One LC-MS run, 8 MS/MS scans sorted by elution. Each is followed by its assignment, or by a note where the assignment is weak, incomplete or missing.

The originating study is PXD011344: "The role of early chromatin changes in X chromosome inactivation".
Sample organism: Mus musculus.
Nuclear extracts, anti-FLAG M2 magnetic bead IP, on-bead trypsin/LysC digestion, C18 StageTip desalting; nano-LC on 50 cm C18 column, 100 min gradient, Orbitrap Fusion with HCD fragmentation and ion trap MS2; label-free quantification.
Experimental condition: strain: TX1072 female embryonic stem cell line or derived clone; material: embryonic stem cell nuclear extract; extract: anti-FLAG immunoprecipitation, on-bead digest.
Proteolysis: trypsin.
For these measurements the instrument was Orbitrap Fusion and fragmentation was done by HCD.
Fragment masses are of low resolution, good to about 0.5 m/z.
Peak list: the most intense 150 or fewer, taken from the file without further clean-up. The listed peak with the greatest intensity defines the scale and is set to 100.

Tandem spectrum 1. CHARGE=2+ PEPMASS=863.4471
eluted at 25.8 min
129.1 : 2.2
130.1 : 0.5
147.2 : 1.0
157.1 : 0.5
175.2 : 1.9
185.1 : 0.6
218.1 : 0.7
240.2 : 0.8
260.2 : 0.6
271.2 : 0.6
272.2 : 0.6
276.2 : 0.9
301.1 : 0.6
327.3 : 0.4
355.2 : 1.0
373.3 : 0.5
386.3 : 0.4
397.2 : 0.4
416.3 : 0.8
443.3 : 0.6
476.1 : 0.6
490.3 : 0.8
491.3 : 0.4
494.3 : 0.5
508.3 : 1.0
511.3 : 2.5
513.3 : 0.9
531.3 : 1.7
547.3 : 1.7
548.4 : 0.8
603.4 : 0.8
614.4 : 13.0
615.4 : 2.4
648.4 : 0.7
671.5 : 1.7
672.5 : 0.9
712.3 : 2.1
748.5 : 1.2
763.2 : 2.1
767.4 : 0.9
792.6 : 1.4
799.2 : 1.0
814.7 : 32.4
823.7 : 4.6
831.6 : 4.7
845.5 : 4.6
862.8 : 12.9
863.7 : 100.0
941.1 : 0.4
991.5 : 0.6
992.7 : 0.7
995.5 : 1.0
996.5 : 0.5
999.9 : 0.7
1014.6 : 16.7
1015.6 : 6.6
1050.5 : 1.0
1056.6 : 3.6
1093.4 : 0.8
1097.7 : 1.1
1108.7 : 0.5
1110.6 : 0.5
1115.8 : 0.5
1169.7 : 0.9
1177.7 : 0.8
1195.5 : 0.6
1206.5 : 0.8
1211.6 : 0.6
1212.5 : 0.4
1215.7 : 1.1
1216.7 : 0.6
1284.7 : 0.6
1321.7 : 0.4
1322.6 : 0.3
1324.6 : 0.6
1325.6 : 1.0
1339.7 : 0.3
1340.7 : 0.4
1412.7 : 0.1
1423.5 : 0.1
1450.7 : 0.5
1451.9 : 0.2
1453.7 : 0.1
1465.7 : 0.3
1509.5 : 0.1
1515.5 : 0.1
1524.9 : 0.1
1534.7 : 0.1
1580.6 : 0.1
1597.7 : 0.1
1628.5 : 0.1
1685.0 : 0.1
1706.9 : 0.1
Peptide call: KM(ox)PFSYPQQITIEK
Reliability: 90%
Labelled peaks: [(129.1, "y1-H2O+"), (147.2, "y1+"), (355.2, "b3-H2O+"), (490.3, "y4+"), (603.4, "y5+"), (995.5, "b8+"), (996.5, "b8+ 13C"), (1206.5, "y10+")]

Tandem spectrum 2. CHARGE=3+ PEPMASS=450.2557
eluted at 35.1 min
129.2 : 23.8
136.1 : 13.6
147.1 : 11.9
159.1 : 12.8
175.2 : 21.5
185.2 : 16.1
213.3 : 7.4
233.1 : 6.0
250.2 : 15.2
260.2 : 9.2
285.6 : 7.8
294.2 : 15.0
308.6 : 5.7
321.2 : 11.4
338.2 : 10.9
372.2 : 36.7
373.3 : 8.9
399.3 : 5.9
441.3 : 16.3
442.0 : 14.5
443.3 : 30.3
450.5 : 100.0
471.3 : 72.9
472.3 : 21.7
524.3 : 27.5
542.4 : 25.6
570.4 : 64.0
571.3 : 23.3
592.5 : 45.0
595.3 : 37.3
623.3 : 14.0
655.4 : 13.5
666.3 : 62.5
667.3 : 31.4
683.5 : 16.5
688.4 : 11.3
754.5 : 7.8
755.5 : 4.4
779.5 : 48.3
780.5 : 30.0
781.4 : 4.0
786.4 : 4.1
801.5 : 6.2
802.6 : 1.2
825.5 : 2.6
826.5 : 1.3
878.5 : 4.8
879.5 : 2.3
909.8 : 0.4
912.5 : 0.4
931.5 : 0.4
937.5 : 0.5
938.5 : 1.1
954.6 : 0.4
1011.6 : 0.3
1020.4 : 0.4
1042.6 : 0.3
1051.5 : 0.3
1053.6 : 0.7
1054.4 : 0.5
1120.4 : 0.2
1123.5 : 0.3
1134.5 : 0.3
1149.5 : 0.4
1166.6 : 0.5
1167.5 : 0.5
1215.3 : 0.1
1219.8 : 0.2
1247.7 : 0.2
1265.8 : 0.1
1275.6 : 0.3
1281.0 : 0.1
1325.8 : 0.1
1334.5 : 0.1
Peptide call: RSQVVIAAWYR
Reliability: 99%
Labelled peaks: [(129.2, "a1+"), (136.1, "imm(Y)"), (159.1, "imm(W)"), (175.2, "y1+"), (285.6, "b5++"), (321.2, "y2-NH3+"), (338.2, "y2+"), (372.2, "b3+"), (373.3, "b3+ 13C"), (443.3, "a4+"), (471.3, "b4+"), (472.3, "b4+ 13C"), (524.3, "y3+"), (570.4, "b5+"), (571.3, "b5+ 13C"), (595.3, "y4+"), (666.3, "y5+"), (667.3, "y5+ 13C"), (683.5, "b6+"), (754.5, "b7+"), (755.5, "b7+ 13C"), (779.5, "y6+"), (780.5, "y6+ 13C"), (825.5, "b8+"), (826.5, "b8+ 13C"), (878.5, "y7+"), (879.5, "y7+ 13C"), (1011.6, "b9+")]

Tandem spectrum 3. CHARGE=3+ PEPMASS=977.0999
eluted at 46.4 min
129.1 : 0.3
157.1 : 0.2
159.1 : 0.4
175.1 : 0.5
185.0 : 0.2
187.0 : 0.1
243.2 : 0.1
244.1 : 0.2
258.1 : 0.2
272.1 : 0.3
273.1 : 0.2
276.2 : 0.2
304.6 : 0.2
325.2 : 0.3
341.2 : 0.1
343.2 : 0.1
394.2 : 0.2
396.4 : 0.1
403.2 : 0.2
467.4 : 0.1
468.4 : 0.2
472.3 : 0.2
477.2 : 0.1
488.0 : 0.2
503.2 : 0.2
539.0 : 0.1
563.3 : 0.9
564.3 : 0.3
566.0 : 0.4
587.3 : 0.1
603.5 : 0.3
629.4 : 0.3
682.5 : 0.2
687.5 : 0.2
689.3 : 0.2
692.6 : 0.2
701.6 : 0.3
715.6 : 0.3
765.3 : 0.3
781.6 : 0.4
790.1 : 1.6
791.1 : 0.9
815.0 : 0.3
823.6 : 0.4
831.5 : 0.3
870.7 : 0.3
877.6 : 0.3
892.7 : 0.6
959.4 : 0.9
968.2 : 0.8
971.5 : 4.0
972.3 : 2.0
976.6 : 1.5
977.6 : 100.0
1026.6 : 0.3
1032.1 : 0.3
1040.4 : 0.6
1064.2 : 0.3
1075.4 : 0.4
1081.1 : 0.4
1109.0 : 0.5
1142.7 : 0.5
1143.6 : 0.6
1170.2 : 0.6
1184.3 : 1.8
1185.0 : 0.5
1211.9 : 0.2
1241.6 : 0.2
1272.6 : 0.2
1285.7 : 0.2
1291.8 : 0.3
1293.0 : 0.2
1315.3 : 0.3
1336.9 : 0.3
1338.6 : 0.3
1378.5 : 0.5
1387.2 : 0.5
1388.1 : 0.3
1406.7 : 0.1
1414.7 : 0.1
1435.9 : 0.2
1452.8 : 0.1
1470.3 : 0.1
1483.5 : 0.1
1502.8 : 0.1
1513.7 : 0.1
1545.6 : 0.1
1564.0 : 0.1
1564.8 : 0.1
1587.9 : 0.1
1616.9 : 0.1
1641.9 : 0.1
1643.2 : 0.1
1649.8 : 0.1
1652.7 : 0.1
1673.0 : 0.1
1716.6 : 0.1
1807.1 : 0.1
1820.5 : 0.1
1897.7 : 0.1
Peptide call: RGSFDATGSGFSMTFSSSSYSSSGYGRR
Reliability: 99%
Labelled peaks: [(129.1, "a1+"), (157.1, "y1-H2O+"), (175.1, "y1+"), (276.2, "y4++"), (304.6, "y5++"), (563.3, "b5+"), (564.3, "b5+ 13C"), (765.3, "y7-NH3+"), (790.1, "y23+++"), (815.0, "y15++"), (971.5, "precursor-H2O+++"), (1109.0, "b22-H2O++"), (1142.7, "a12+"), (1184.3, "y23++"), (1241.6, "y24++"), (1315.3, "y25++"), (1387.2, "y27++"), (1897.7, "b19+")]

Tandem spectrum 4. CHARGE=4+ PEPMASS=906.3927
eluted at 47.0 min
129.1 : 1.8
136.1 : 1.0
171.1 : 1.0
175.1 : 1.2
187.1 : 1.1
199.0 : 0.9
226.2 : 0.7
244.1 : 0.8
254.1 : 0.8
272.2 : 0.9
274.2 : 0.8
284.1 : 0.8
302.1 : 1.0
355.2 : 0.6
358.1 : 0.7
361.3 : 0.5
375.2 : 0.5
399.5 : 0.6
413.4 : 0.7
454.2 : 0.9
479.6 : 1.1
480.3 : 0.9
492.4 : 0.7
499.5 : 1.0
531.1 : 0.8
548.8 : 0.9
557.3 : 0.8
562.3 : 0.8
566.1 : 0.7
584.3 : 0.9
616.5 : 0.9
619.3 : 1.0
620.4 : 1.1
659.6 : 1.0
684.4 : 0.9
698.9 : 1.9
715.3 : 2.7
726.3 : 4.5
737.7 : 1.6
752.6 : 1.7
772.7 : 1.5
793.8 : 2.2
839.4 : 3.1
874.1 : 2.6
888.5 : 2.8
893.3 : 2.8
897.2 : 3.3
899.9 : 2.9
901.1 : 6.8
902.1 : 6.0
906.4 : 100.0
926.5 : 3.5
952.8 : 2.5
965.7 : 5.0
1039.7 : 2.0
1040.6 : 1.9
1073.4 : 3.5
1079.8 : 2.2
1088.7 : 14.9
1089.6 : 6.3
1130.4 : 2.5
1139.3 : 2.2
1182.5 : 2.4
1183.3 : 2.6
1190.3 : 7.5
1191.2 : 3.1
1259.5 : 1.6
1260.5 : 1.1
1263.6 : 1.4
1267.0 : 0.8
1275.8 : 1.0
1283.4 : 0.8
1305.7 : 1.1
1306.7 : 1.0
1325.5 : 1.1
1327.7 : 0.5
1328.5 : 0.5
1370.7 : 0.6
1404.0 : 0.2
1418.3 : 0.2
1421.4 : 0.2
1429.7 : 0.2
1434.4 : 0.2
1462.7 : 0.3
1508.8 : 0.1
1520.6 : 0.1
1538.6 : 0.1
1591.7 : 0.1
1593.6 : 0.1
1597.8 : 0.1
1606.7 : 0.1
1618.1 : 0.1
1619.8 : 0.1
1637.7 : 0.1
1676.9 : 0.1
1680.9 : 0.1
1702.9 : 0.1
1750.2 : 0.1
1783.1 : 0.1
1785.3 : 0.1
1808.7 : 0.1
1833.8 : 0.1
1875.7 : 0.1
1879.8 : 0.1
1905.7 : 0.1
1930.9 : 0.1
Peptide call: HANM(ox)NMNEDGESTPSSPSEEHTATDNIAFMITK
Reliability: 55%
Also possible: HANMNM(ox)NEDGESTPSSPSEEHTATDNIAFMITK (confidence 40%)
Labelled peaks, assuming the first: [(129.1, "y1-H2O+"), (358.1, "b6++"), (361.3, "y3+"), (479.6, "b8++"), (492.4, "y4+"), (584.3, "b5+"), (715.3, "b6+"), (726.3, "y20+++"), (772.7, "b14++"), (952.8, "y17++"), (1039.7, "y19++"), (1073.4, "b9+"), (1088.7, "y20++"), (1130.4, "b10+"), (1139.3, "y21++"), (1182.5, "y22++"), (1259.5, "b11+"), (1260.5, "b11+ 13C"), (1275.8, "y24++"), (1325.5, "y12+"), (1328.5, "b12-H2O+")]

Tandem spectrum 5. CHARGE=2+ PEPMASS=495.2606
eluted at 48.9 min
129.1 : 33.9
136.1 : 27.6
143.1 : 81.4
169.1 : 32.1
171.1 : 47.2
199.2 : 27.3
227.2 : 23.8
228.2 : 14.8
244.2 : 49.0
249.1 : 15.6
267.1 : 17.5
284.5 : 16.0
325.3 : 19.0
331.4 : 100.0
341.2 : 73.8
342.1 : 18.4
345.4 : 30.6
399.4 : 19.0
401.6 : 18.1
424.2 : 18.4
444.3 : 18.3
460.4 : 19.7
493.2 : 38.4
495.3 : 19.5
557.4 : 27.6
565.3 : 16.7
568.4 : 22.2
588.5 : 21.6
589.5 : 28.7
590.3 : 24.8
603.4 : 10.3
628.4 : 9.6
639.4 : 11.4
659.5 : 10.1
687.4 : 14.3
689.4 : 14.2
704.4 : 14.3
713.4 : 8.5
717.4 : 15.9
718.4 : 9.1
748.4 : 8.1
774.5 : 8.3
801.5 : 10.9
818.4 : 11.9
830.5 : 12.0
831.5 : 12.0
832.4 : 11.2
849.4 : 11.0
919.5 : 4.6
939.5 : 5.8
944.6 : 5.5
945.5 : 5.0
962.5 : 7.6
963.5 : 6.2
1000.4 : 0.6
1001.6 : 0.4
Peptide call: GATTEGAARR
Reliability: 50%
Labelled peaks: [(129.1, "b2+"), (331.4, "y2+ or b4+"), (460.4, "b5+"), (588.5, "b7+"), (659.5, "y6+ or b8+")]

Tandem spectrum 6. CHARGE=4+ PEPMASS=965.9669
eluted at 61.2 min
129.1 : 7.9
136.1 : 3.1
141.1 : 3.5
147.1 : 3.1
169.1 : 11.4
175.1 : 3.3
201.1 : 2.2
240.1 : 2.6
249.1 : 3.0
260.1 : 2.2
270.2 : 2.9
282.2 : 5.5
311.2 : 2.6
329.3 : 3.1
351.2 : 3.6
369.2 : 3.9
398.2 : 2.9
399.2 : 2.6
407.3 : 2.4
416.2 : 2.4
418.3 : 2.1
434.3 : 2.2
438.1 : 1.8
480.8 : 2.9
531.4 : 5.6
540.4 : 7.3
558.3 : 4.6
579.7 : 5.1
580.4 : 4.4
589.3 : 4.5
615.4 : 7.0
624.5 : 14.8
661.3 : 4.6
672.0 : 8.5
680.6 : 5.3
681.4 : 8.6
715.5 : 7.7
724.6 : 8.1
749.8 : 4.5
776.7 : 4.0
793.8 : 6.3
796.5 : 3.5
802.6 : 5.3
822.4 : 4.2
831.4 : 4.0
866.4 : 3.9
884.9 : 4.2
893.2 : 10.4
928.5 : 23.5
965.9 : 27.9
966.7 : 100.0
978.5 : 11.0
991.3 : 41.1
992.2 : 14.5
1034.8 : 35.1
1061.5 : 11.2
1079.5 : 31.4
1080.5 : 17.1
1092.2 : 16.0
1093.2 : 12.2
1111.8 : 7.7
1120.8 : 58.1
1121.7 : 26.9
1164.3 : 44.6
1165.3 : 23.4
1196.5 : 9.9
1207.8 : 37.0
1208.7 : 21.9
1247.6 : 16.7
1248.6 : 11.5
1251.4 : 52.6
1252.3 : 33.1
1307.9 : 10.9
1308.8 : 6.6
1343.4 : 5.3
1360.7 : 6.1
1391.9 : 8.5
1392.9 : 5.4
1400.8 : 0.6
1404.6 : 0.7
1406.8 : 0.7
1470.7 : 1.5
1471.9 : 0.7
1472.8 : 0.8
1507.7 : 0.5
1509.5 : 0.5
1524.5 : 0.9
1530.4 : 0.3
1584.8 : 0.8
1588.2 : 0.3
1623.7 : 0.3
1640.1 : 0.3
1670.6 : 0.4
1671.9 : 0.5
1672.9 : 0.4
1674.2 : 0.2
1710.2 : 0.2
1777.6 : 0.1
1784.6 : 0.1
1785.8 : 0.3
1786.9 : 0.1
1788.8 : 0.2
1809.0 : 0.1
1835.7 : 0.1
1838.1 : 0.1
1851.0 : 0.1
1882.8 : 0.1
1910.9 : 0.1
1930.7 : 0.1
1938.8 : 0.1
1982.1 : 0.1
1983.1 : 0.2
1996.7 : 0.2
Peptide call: KEAGGDFGSETPALSSSGDSPVNSLSTTEDTYRVSLAK
Reliability: 99%
Labelled peaks: [(129.1, "y1-H2O+"), (136.1, "imm(Y)"), (147.1, "y1+"), (201.1, "y2-NH3+"), (240.1, "b2-H2O+"), (311.2, "b3-H2O+"), (329.3, "b3+"), (369.2, "b4-NH3+"), (418.3, "y4+"), (531.4, "b11-H2O++"), (540.4, "b11++"), (558.3, "b6+"), (615.4, "b13-H2O++"), (624.5, "b13++"), (672.0, "b14-H2O++"), (715.5, "b15-H2O++"), (724.6, "b15++"), (776.7, "y22+++"), (802.6, "b17-H2O++"), (831.4, "b9-H2O+"), (893.2, "y16++"), (928.5, "y27+++"), (978.5, "b10+"), (991.3, "y18++"), (1034.8, "y19++"), (1061.5, "b11-H2O+"), (1079.5, "b11+"), (1080.5, "b11+ 13C"), (1092.2, "y20++"), (1111.8, "y21-H2O++"), (1120.8, "y21++"), (1164.3, "y22++"), (1196.5, "b25++ or y36-NH3+++"), (1207.8, "y23++"), (1247.6, "b13+"), (1248.6, "b13+ 13C"), (1251.4, "y24++"), (1307.9, "y25++"), (1343.4, "y26++"), (1360.7, "b14+"), (1391.9, "y27++"), (1470.7, "y13+"), (1471.9, "y13+ 13C")]

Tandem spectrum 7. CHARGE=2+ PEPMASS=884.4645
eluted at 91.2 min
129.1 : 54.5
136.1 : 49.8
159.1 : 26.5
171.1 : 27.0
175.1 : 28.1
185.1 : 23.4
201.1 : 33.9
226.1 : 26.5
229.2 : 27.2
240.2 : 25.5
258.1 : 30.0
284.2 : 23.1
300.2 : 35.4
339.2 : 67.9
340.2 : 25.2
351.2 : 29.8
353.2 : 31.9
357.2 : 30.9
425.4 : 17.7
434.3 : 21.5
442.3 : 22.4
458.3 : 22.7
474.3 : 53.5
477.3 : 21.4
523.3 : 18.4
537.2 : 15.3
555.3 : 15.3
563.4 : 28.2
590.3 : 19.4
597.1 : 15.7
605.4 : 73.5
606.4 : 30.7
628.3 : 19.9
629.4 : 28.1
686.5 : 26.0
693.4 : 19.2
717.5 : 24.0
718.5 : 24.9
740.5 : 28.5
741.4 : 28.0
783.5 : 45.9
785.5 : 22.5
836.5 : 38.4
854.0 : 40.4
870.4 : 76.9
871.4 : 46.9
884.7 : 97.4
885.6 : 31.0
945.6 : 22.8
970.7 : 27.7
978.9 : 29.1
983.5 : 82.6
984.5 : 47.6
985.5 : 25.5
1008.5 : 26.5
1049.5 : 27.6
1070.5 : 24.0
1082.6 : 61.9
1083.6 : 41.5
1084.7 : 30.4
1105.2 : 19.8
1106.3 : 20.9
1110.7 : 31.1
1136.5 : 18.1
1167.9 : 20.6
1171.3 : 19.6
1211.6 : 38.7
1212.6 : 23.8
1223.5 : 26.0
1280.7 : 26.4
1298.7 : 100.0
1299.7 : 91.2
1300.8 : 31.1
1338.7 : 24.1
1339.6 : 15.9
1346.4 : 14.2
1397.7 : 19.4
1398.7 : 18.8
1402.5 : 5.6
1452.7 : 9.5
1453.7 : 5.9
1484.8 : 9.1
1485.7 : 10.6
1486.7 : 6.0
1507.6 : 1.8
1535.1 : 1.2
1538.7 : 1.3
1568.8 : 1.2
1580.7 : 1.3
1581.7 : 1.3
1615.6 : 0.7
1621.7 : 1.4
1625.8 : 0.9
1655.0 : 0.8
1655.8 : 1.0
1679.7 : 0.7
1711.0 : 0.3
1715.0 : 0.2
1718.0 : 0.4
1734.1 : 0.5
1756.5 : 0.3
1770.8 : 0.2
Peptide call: IGLSVSEVISGYEIACK
Reliability: 99%
Labelled peaks: [(129.1, "y1-H2O+"), (136.1, "imm(Y)"), (171.1, "b2+"), (284.2, "b3+"), (353.2, "b4-H2O+"), (434.3, "y4+"), (442.3, "a5+"), (563.4, "y5+"), (686.5, "b7+"), (783.5, "y7+"), (785.5, "b8+"), (870.4, "y8+"), (871.4, "y8+ 13C"), (983.5, "y9+"), (984.5, "y9+ 13C"), (1082.6, "y10+"), (1083.6, "y10+ 13C"), (1211.6, "y11+"), (1212.6, "y11+ 13C"), (1280.7, "y12-H2O+"), (1298.7, "y12+"), (1299.7, "y12+ 13C"), (1397.7, "y13+"), (1398.7, "y13+ 13C"), (1484.8, "y14+")]

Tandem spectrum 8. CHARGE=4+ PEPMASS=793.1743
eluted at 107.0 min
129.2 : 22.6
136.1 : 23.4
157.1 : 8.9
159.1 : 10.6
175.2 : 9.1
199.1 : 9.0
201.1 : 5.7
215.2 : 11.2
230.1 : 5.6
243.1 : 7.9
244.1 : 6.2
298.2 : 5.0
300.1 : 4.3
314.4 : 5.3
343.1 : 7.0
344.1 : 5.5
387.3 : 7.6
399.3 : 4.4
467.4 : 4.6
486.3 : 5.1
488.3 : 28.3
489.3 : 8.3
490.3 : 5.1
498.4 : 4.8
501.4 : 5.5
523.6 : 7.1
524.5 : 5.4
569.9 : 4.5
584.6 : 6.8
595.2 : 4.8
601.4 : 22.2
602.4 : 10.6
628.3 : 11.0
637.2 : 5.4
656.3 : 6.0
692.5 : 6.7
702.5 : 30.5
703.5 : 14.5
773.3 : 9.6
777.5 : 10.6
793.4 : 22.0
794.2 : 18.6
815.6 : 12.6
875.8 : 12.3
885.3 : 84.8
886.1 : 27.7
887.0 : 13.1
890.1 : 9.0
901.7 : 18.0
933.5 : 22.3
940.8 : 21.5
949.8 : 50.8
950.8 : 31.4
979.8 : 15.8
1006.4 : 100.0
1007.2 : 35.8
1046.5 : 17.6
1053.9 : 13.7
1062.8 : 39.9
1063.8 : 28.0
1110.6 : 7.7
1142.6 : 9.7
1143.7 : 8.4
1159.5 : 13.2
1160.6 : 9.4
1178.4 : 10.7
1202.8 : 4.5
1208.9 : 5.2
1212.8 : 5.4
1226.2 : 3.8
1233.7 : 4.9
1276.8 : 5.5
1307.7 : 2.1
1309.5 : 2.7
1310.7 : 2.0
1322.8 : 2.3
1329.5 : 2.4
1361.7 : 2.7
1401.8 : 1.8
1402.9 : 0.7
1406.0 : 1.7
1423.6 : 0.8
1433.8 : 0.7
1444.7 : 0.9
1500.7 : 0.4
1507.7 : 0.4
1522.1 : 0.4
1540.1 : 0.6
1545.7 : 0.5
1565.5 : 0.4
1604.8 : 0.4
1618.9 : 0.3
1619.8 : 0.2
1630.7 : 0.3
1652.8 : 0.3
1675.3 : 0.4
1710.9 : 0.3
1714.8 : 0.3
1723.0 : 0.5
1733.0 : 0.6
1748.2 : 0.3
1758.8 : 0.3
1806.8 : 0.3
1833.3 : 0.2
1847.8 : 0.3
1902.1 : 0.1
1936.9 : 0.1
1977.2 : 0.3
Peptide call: GVSFDQANNLLIEPARIEEEELTLTIVR
Reliability: 99%
Labelled peaks: [(129.2, "a2+"), (157.1, "b2+"), (175.2, "y1+"), (244.1, "b3+"), (387.3, "y3+"), (488.3, "y4+"), (489.3, "y4+ 13C"), (601.4, "y5+"), (602.4, "y5+ 13C"), (702.5, "y6+"), (703.5, "y6+ 13C"), (815.6, "y7+"), (885.3, "y15++"), (933.5, "b9+"), (940.8, "y16-H2O++"), (949.8, "y16++"), (1006.4, "y17++"), (1046.5, "b10+"), (1053.9, "y18-H2O++"), (1062.8, "y18++"), (1142.6, "b11-NH3+"), (1143.7, "b11-NH3+ 13C"), (1159.5, "b11+"), (1160.6, "b11+ 13C"), (1178.4, "b21++"), (1202.8, "y10+")]